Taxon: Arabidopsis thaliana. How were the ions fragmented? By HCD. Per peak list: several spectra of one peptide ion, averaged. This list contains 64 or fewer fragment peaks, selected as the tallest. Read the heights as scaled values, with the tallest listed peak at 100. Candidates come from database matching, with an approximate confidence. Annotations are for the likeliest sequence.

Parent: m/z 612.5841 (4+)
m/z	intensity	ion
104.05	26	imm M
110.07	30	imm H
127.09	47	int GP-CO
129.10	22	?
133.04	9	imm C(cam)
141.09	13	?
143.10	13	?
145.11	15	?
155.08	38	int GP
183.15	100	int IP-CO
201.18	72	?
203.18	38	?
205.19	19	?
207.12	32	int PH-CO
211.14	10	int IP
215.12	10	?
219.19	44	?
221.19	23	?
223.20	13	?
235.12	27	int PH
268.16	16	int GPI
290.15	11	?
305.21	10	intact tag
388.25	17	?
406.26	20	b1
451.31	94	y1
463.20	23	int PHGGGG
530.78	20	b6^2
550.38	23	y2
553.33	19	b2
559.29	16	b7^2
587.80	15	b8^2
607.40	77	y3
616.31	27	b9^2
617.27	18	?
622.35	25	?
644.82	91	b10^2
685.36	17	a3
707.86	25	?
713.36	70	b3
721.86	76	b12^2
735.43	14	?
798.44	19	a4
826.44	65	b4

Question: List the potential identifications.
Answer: [+304.2054]-TFC[+57.0215]IPHGGGGPGMGPIGVK[+304.2054] - 99%

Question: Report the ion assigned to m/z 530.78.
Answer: The ion at m/z 530.78 is b6^2, corresponding to the first 6 residues (TFCIPH), charge 2+.

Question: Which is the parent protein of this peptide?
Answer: Glycine dehydrogenase (decarboxylating) 1, mitochondrial (GLDP1, Q94B78), residues 775 to 793 (shared; other genes: 1).